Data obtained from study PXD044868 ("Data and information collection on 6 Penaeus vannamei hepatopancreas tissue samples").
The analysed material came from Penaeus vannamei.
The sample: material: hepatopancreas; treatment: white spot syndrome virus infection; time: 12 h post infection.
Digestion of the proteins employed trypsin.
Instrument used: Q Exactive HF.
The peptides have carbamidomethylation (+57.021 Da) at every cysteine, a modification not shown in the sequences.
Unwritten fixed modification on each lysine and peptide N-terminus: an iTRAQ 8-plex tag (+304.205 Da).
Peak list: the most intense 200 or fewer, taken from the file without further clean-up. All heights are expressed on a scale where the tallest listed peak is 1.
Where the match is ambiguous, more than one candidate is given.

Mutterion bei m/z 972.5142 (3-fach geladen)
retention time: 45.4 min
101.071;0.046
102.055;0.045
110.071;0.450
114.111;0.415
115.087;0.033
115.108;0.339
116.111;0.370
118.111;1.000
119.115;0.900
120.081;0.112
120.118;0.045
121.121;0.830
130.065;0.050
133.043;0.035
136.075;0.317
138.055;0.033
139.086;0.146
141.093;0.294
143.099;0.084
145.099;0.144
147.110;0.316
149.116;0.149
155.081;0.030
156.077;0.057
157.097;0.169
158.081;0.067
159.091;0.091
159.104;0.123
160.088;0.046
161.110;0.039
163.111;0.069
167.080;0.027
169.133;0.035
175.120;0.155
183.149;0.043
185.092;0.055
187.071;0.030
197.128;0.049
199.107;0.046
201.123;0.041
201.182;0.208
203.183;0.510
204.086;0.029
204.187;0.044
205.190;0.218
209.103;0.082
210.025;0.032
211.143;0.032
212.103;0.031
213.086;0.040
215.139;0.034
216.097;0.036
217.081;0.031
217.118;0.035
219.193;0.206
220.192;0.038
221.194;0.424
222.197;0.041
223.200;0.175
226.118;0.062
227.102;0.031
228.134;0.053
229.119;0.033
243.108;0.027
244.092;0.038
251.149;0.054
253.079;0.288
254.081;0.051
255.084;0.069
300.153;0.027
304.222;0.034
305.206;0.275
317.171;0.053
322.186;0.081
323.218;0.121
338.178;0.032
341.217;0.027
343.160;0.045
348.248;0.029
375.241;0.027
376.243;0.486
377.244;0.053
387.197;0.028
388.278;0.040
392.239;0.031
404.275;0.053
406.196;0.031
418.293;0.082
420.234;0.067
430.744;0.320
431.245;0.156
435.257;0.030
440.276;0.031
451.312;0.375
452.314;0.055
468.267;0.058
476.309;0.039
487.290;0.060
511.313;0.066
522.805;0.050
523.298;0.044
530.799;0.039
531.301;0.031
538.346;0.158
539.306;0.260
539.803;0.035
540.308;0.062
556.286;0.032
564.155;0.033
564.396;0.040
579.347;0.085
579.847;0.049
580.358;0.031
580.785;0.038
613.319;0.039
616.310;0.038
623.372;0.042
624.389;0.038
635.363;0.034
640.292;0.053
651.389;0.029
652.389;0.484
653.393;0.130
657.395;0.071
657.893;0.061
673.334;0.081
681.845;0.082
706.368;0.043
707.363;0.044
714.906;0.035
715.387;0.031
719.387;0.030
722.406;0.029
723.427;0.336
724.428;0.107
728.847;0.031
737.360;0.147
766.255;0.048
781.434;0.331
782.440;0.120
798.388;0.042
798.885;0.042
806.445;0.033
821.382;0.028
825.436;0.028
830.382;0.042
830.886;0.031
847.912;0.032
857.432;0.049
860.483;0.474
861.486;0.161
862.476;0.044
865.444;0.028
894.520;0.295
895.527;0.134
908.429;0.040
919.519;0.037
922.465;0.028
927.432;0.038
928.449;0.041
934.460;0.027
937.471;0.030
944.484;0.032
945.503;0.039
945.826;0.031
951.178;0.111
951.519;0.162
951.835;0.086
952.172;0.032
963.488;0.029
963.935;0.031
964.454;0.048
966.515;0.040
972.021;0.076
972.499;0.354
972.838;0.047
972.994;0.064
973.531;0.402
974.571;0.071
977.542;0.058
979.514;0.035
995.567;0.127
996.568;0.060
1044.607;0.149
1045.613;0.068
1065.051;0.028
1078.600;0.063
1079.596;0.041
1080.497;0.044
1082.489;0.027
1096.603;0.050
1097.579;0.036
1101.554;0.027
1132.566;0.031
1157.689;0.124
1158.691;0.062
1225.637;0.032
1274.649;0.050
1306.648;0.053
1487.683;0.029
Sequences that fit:
- AYIEITTM[+15.9949]EDDGVLAIHANSK [99%]
Precursor mass error: +0.0 ppm | Backbone bonds with an ion: 17 of 20 | Observed mass: 2914.521 Da | Order not shown by the fragments: M8-D10, G12-V13
Marked peaks: 102.055: imm E; 110.071: imm H; 114.111: reporter; 115.108: reporter; 116.111: reporter; 118.111: reporter; 119.115: reporter; 120.118: reporter; 121.121: reporter; 136.075: imm Y; 157.097: internal-GV; 197.128: internal-IT-H2O; 209.103: internal-HA; 215.139: internal-IT; 251.149: internal-IH; 322.186: internal-AIH; 341.217: internal-GVLA; 348.248: a1; 376.243: b1; 377.244: b1 isotope; 406.196: internal-YIE; 430.744: y5^2; 431.245: y5^2 isotope; 451.312: y1; 452.314: y1 isotope; 487.290: y6^2; 511.313: a2; 522.805: y7^2; 538.346: y2; 539.306: b2; 540.308: b2 isotope; 579.347: y8^2; 579.847: y8^2 isotope; 624.389: a3; 635.363: y3-NH3; 652.389: b3; 653.393: b3 isotope; 657.395: y10^2; 657.893: y10^2 isotope; 714.906: y11^2; 723.427: y4; 724.428: y4 isotope; 781.434: b4; 782.440: b4 isotope; 860.483: y5; 861.486: y5 isotope; 894.520: b5; 895.527: b5 isotope; 951.178: precursor-CH4SO^3; 951.519: precursor-CH4SO^3 isotope; 966.515: precursor-H2O^3; 977.542: b6-H2O; 995.567: b6; 996.568: b6 isotope; 1044.607: y7; 1045.613: y7 isotope; 1078.600: b7-H2O; 1079.596: b7-H2O isotope; 1096.603: b7; 1132.566: b18^2; 1157.689: y8; 1158.691: y8 isotope; 1225.637: b8-H2O